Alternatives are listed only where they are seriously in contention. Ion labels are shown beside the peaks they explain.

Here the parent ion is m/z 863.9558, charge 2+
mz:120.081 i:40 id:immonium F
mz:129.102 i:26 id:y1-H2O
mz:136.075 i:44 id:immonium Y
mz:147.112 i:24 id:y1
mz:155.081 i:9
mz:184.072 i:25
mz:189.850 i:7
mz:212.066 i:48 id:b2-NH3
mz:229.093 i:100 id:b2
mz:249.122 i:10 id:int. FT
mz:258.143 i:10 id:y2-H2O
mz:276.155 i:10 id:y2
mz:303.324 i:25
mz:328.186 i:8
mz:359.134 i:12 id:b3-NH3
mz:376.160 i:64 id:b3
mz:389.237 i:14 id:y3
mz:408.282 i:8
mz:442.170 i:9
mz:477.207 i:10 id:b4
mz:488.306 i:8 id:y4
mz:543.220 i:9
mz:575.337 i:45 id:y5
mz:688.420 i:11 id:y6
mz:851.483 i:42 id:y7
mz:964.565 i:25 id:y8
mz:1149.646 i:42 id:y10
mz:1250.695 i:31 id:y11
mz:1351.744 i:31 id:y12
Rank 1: NNFTTGQIYLSVIEK - high, 99%
PTMs: none; Chemical formula: C78H123N19O25; Error: +1.9 ppm; Share of listed intensity explained: 87%; Bonds covered: 12 of 14; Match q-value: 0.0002

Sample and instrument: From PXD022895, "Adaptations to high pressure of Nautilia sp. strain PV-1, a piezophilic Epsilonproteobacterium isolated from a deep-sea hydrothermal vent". The biological source of the sample is Nautilia sp. PV-1. Sample details: strain: PV-1; material: cells; genome: NZ_CP026530. Protease used: trypsin. Instrument of acquisition: Q Exactive HF.